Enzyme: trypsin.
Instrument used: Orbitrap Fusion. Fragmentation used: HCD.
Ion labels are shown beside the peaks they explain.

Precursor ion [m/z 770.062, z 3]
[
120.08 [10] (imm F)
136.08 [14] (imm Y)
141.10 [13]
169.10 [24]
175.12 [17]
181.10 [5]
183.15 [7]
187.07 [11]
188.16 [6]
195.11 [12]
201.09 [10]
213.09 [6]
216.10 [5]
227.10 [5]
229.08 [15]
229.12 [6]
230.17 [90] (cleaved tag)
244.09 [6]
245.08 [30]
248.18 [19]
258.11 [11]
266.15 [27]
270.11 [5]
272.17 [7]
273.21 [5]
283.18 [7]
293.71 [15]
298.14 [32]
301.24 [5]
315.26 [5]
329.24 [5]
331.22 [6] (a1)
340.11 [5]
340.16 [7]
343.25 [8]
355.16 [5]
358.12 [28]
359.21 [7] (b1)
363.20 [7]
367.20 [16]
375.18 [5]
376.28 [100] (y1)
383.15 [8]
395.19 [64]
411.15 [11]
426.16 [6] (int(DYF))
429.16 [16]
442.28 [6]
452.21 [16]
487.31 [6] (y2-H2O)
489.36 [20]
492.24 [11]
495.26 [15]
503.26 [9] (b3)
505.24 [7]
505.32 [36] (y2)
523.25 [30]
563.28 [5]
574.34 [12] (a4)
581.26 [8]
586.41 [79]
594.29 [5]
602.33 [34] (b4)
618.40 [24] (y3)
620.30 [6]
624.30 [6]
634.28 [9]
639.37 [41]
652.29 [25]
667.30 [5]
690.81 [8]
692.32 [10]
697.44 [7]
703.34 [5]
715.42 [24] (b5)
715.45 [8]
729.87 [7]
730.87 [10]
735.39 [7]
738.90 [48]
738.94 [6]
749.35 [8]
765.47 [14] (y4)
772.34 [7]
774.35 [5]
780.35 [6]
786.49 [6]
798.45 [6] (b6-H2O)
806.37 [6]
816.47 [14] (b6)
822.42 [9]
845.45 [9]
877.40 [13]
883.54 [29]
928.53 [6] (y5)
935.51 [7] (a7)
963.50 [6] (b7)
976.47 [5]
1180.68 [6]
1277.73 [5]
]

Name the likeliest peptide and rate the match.
[TMT6plex]-ESGVITM[Oxidation]SNTDYFIEK[TMT6plex] (prob. 0.99)

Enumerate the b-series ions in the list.
b1, b3, b4, b5, b6 and b7.

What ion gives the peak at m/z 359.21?
The annotation at m/z 359.21 is b1, which stands for the first residue (E), charge 1+.

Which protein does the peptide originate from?
TEP1-F (Tep3, Q9NFV6), residues 611 to 626.